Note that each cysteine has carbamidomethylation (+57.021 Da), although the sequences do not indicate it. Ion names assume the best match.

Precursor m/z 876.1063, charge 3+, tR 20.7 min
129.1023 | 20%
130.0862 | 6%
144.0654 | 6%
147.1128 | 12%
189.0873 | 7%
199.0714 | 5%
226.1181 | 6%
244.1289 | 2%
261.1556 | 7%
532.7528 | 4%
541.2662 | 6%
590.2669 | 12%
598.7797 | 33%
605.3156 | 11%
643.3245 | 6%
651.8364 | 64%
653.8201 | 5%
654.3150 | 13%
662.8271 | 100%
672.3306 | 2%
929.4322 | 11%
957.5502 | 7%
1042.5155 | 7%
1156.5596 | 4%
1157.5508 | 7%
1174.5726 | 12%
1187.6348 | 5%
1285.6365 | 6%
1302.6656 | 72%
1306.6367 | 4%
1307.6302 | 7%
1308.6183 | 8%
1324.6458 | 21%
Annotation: 129.10 y1-H2O, 130.09 y1-NH3, 147.11 y1, 643.32 b10-NH3++, 651.84 b10++, 653.82 y11-H2O++, 654.32 y11-NH3++, 662.83 y11++, 1285.64 b10-NH3, 1302.67 b10, 1306.64 y11-H2O, 1307.63 y11-NH3, 1324.65 y11
Rank 1: [Acetyl]-LWFIPNMARMRMTCIQVTMGK (0.60)

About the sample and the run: Derived from Equus caballus. Recorded for this sample: material: synovial fluid; extract: ProteoMiner depleted. The digestion used trypsin. Instrument used: Q Exactive.